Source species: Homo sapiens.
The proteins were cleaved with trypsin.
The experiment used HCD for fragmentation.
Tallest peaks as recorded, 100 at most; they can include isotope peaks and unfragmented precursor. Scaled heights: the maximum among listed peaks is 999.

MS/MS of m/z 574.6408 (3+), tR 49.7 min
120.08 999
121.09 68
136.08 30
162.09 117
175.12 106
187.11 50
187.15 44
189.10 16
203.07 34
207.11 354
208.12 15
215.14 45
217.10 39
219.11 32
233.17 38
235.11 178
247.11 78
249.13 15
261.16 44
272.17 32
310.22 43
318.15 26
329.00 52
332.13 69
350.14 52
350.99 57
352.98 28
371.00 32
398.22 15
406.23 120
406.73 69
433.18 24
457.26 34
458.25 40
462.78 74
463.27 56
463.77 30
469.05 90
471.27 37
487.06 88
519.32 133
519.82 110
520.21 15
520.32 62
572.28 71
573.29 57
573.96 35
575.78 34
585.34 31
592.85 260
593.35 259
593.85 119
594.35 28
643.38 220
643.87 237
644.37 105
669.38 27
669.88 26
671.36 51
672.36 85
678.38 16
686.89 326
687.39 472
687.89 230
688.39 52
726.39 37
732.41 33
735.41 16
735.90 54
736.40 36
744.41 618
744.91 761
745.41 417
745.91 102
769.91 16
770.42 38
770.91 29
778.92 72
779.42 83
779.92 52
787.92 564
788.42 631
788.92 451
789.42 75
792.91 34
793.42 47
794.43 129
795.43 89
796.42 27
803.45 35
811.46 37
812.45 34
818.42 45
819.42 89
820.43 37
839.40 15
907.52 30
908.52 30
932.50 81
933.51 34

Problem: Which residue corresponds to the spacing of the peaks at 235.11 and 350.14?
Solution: Difference 115.03, in line with aspartate (D) (residue mass 115.03).

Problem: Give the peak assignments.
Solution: y1 at 175.12; y4 at 471.27; y7 at 811.46; y7^2+ at 406.23; y8^2+ at 462.78; y9^2+ at 519.32; y10^2+ at 592.85; y11^2+ at 643.38; y12^2+ at 686.89; y13^2+ at 744.41; y14^2+ at 787.92; b2 at 235.11; b3 at 350.14; y7-NH3 at 794.43; y8-NH3 at 907.52; y12-NH3^2+ at 678.38; y13-H2O^2+ at 735.41; y13-NH3^2+ at 735.90; y14-H2O^2+ at 778.92; b2-H2O at 217.10; b3-H2O at 332.13; b5-H2O at 520.21; a2 at 207.11; int(SD) at 203.07; int(FL-CO) at 233.17; int(TF) at 249.13; int(FL) at 261.16; immonium F at 120.08; immonium F isotope at 121.09; a2 isotope at 208.12; y10^2+ isotope at 593.35; y10^2+ 2nd isotope at 593.85; y10^2+ 3rd isotope at 594.35; y11^2+ isotope at 643.87; y11^2+ 2nd isotope at 644.37; y12^2+ isotope at 687.39; y12^2+ 2nd isotope at 687.89; y12^2+ 3rd isotope at 688.39; y13-NH3^2+ isotope at 736.40; y13^2+ isotope at 744.91; y13^2+ 2nd isotope at 745.41; y13^2+ 3rd isotope at 745.91; y14-H2O^2+ isotope at 779.42; y14-H2O^2+ 2nd isotope at 779.92; y14^2+ isotope at 788.42; y14^2+ 2nd isotope at 788.92; y14^2+ 3rd isotope at 789.42; y7-NH3 isotope at 795.43; y8-NH3 isotope at 908.52

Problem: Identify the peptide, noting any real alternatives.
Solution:
#1 FSDSTFLLPSRPAQR [very strong, 99%]

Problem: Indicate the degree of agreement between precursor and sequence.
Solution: Using the theoretical m/z of 574.6372, one obtains an error of +6.3 ppm.